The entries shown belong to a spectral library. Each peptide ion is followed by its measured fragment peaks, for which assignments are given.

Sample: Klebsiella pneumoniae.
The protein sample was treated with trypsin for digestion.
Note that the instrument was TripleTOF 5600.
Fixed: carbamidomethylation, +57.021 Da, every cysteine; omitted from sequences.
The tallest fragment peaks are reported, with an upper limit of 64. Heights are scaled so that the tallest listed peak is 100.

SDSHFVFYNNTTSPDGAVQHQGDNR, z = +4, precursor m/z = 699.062
(213.087; 8)(int PD) (214.097; 58) (216.099; 5)(int NT) (225.098; 8)(int SH)
(226.119; 5) (234.124; 21) (252.077; 48) (270.108; 15)(int PDG)
(272.134; 6)(y_2-NH3) (278.114; 5)(int YN) (282.109; 5) (289.162; 100)(y_2)
(311.140; 6)(int FY) (313.152; 5) (318.146; 8) (323.112; 6)
(330.062; 11) (341.146; 19)(int PDGA) (363.667; 5)(y_6²⁺) (372.165; 13)(int SHF)
(399.162; 8)(a_4) (409.146; 6)(b_4-H2O) (410.026; 6) (427.158; 20)(b_4)
(428.036; 19) (461.211; 27)(y_4) (487.199; 5) (507.246; 5)
(508.004; 21) (541.261; 14)(y_10²⁺) (546.231; 22)(a_5) (572.241; 6)(y_5-NH3)
(574.226; 48)(b_5) (589.271; 32)(y_5) (598.774; 6)(y_11²⁺) (645.298; 6)(a_6)
(647.303; 26)(y_12²⁺) (650.828; 84) (655.279; 6)(b_6-H2O) (673.295; 56)(b_6)
(690.816; 6)(y_13²⁺) (726.327; 52)(y_6) (754.456; 43) (793.360; 7)
(817.984; 5) (820.349; 38) (821.370; 13) (836.365; 6)
(837.366; 19)(y_7-NH3) (852.432; 14) (854.393; 35)(y_7) (890.461; 13)
(953.452; 20)(y_8) (961.517; 26) (983.422; 8)(b_8) (1005.441; 13)
(1032.551; 62) (1033.541; 5) (1081.512; 19)(y_10) (1087.554; 55)
(1098.482; 6) (1137.558; 12) (1196.527; 6) (1293.595; 12)(y_12)
How sure: 99%